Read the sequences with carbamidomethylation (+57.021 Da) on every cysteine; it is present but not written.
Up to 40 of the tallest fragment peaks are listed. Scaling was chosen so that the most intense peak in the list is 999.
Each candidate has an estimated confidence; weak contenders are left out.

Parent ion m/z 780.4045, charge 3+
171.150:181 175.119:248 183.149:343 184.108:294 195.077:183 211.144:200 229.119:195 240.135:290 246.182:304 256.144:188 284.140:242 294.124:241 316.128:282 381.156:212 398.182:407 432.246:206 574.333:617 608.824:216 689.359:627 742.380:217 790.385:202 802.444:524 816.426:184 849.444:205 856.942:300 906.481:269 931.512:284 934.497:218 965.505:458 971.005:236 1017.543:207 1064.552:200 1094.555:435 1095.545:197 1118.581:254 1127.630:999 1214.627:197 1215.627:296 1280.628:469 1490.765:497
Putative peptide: KQSEFTKPIWEYLDGAIGTR
Match probability: 0.90
Mods: none
Calculated monoisotopic mass: 2338.1957 Da
Mass error: -1.7 ppm
Matched intensity: 35%
Bonds covered: 8 of 19
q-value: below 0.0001
Source protein: Lytic murein transglycosylase (Pden_2510, A1B503)
Position in protein: 92-111
Protein's organism: Paracoccus denitrificans
Neutral mass: 2338.192 Da
Residues whose order the peaks leave open: K1-K7, P8-I9, G15-T19
Assigned peaks:
175.119 → y1
240.135 → b2-17
574.333 → y6
689.359 → y7
802.444 → y8
849.444 → b7
965.505 → y9
1094.555 → y10
1280.628 → y11
1490.765 → y13
Likely also present: NPWEVFAETHPVGTVIEGEVK/3 at m/z 780.06, with y2 246.182, b3 398.182, y4 432.246, y9 931.512, y11 1127.630

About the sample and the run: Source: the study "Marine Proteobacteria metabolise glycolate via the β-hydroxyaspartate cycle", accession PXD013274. Origin (species): Paracoccus denitrificans PD1222. Experimental condition: strain: PD1222; material: cells; time: mid-exponential phase; extract: SDS lysate, tryptic peptides (SP3). Digestion was done with trypsin. Instrument for these spectra: Q Exactive.